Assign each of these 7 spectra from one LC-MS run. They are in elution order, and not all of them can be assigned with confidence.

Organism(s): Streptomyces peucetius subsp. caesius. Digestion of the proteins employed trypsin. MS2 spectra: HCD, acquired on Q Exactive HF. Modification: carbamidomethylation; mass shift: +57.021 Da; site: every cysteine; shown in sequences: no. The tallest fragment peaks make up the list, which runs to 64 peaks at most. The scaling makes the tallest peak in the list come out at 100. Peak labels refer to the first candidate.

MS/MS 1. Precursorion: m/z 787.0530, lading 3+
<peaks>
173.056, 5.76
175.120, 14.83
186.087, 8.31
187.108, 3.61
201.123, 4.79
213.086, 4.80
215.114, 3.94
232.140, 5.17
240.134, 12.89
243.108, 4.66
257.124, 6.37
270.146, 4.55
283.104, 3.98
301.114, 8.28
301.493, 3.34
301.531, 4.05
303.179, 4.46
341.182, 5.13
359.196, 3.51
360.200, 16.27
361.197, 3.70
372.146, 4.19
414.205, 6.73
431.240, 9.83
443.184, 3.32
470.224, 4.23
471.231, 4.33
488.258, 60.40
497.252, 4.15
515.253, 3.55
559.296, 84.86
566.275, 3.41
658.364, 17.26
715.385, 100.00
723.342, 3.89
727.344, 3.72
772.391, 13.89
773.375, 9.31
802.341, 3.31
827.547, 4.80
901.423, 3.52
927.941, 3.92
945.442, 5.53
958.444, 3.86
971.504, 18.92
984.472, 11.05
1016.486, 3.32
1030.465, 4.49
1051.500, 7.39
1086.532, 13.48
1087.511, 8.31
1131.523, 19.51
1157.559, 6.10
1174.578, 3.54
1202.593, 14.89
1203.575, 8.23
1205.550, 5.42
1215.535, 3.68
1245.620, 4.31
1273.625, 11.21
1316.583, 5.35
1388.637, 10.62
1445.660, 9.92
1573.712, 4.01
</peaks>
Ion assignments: -
Likeliest peptide: not identified

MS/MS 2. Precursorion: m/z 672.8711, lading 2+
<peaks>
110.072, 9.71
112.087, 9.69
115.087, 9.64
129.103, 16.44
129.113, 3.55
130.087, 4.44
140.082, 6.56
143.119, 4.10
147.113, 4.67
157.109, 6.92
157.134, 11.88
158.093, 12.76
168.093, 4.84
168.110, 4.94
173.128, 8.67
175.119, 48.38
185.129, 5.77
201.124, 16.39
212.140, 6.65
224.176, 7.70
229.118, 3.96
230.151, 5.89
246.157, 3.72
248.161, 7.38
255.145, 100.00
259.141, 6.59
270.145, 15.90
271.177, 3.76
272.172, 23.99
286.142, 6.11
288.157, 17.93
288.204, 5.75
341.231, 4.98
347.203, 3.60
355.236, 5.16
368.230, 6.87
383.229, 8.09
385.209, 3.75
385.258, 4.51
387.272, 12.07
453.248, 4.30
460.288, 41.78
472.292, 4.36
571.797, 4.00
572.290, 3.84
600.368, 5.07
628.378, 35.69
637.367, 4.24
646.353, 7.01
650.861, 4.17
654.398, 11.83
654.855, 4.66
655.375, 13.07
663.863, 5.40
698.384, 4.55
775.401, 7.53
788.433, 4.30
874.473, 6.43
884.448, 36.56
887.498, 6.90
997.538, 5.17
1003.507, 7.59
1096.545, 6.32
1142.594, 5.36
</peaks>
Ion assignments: y(1) = 175.119 | y(4) = 460.288 | b(8) = 884.448 | y(1)-NH3 = 158.093 | a(2) = 157.134 | R-NH3 immonium = 112.087 | y(9) = 1003.507 | y(7) = 775.401 | y(6) = 646.353 | y(1)-H2O = 157.109 | y(2)-NH3 = 259.141 | y(8) = 874.473 | b(2) = 185.129 | p-NH3^2 = 663.863 | y(10)-NH3 = 1142.594 | b(9) = 997.538 | b(3) = 341.231 | b(6) = 698.384 | b(4)-NH3 = 453.248 | y(10)-NH3^2 = 571.797 | b(7)^2 = 385.209 | y(3) = 347.203 | R immonium = 129.113
Likeliest peptide: ALREVEADLATR picked at isotope +1
Conf.: confident, 99%
Modifications: none; Molecular formula: C56H98N18O20; Order not shown by the fragments: A1-L2, A10-T11

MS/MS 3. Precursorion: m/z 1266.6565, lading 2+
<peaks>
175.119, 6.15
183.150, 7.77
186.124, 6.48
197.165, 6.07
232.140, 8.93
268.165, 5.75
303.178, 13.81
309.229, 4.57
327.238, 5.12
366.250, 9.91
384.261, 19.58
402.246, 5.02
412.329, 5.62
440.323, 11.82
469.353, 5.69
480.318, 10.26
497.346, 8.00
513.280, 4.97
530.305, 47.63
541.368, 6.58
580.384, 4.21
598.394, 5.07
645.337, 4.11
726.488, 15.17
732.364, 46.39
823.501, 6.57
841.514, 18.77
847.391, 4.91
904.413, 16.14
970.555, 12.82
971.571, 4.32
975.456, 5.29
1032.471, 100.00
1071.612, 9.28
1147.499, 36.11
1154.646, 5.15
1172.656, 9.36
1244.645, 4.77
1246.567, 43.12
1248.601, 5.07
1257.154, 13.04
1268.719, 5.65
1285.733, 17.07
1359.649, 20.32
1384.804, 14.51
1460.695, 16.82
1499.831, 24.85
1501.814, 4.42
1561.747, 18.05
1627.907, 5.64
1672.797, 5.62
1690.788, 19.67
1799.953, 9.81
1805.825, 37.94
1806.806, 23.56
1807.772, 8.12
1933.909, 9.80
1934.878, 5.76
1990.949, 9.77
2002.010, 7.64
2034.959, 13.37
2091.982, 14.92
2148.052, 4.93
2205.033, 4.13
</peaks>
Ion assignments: y(10) = 1032.471 | b(14) = 1499.831 | y(8) = 904.413 | y(20) = 2091.982 | p-H2O^2 = 1257.154 | b(4) = 440.323 | y(19) = 1990.949 | y(2) = 232.140 | b(5) = 541.368 | y(1) = 175.119 | b(16) = 1627.907 | a(4) = 412.329 | b(3) = 327.238 | b(3)-H2O = 309.229
Likeliest peptide: KVVITKDETTIVDGAGDSDQVQGR picked at isotope +1
Conf.: unlikely, 25%
Other contenders: KVVITKDETTIVGDAGDSDQVQGR picked at isotope +1 (unlikely, 25%); none of these (possible, 50%)
Two adjacent residues could be the other way round.

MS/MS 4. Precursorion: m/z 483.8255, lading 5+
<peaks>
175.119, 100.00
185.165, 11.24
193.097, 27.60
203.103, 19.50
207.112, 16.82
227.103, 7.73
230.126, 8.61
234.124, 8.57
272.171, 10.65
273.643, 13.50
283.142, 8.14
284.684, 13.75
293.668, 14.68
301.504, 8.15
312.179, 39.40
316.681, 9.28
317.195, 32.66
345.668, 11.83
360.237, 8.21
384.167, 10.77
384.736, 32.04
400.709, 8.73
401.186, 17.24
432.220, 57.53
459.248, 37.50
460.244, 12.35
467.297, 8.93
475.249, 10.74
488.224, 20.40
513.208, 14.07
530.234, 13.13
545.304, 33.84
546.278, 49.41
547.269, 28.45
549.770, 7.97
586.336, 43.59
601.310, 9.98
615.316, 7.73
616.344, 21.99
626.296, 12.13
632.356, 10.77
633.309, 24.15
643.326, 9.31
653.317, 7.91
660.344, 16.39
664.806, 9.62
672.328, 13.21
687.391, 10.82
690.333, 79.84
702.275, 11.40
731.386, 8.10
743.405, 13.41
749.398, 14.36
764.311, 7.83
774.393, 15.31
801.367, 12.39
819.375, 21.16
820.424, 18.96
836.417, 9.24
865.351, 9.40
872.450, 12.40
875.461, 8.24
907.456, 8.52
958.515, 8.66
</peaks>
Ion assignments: y(1) = 175.119 | y(6) = 690.333 | y(4) = 546.278 | y(2) = 312.179 | y(3) = 459.248 | b(4) = 547.269 | y(5) = 633.309 | y(7) = 819.375 | b(5) = 660.344 | y(4)^2 = 273.643 | y(6)-H2O = 672.328 | b(4)-NH3 = 530.234 | y(7)-H2O = 801.367 | y(6)^2 = 345.668 | a(5) = 632.356 | b(5)-NH3 = 643.326 | y(3)^2 = 230.126 | a(2) = 234.124 | b(6) = 731.386
Likeliest peptide: NFRELATGEHGYGYEGSSFHR picked at isotope +1
Conf.: confident, 99%
Modifications: none; Molecular formula: C106H148N32O34; Order not shown by the fragments: N1-E4, T7-Y14

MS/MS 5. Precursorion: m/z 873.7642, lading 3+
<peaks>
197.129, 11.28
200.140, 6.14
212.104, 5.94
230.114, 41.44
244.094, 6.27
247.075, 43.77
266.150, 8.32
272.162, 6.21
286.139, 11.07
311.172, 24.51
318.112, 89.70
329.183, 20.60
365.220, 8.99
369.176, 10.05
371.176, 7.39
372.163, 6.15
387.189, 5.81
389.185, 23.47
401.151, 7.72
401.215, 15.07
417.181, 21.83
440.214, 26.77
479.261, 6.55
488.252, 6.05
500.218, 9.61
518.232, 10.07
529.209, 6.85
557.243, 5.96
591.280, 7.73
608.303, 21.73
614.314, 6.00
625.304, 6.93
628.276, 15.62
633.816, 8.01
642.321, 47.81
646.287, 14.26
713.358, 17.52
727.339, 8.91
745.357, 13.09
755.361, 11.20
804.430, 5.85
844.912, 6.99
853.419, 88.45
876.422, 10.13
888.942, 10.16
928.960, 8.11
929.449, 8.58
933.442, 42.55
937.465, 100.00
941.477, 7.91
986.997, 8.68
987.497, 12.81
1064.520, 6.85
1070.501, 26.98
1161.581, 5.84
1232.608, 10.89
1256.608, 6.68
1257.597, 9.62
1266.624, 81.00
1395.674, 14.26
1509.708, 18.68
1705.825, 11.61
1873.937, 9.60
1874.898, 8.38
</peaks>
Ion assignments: y(18)^2 = 937.465 | b(3) = 318.112 | y(16)^2 = 853.419 | y(12) = 1266.624 | y(6) = 642.321 | b(2) = 247.075 | y(9) = 933.442 | TQ internal = 230.114 | y(10) = 1070.501 | PVNE internal = 440.214 | PVN internal = 311.172 | a(4) = 389.185 | b(4) = 417.181 | PAPVNE internal = 608.303 | VTQ internal = 329.183 | y(14) = 1509.708 | y(7) = 713.358 | b(6)-H2O = 628.276 | y(3) = 401.215 | b(6) = 646.287 | y(13) = 1395.674 | b(7) = 745.357 | y(19)^2 isotope = 987.497 | y(16) = 1705.825 | VP internal = 197.129 | y(14)^2 = 755.361 | DAV internal = 286.139 | y(17)^2 = 888.942 | y(8) = 876.422 | b(5) = 518.232 | b(5)-H2O = 500.218 | y(18) = 1873.937 | VPAP internal = 365.220 | b(7)-H2O = 727.339 | y(19)^2 = 986.997 | PAP internal = 266.150 | y(18)-NH3^2 = 928.960 | y(12)^2 = 633.816 | y(16)-NH3^2 = 844.912 | PAPVN internal = 479.261 | NE internal = 244.094 | AVT internal = 272.162 | y(4) = 488.252 | TQ-H2O internal = 212.104 | DAVT internal = 387.189
Likeliest peptide: MDAVTQVPAPVNEPVHGYAPGSPER picked at isotope +1
Conf.: confident, 99%
Modifications: none; Molecular formula: C114H176N32O37S; Order not shown by the fragments: M1-D2, P10-V11, P14-V15, P20-G21, P23-R25

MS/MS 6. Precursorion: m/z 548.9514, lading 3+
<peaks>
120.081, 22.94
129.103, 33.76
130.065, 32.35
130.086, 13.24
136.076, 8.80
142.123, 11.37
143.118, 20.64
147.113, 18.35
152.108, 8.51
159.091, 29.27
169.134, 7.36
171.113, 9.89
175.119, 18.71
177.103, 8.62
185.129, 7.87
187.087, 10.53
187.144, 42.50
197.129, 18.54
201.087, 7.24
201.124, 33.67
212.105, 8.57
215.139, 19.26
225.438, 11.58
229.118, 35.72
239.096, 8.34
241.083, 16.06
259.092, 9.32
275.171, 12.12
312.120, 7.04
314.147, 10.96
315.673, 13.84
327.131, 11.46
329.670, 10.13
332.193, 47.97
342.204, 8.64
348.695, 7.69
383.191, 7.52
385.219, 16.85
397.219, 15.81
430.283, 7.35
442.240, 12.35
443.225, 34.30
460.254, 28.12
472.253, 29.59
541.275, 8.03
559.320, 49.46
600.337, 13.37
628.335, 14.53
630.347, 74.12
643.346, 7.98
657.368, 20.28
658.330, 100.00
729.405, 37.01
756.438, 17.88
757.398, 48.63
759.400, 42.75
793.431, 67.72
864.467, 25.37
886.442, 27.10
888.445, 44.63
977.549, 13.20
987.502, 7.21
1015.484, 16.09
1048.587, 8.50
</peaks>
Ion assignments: -
Likeliest peptide: unassigned

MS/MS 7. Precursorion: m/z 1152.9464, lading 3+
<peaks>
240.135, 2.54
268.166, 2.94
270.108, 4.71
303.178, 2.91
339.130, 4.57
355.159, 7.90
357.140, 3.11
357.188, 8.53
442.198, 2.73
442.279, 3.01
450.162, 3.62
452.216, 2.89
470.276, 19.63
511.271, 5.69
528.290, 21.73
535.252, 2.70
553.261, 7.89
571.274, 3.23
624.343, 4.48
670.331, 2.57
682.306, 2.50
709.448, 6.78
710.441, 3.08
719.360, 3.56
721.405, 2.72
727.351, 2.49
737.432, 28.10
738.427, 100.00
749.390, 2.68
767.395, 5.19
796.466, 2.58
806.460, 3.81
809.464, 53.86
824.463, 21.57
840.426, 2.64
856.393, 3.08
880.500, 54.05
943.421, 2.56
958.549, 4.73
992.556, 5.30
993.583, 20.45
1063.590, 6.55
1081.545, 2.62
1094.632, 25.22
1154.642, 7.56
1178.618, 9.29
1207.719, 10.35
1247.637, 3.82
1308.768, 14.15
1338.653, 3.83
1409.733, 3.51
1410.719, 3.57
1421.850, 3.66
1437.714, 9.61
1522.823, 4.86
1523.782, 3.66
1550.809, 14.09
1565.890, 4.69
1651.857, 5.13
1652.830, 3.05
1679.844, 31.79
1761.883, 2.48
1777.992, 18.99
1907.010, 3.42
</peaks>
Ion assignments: -
Likeliest peptide: no peptide assigned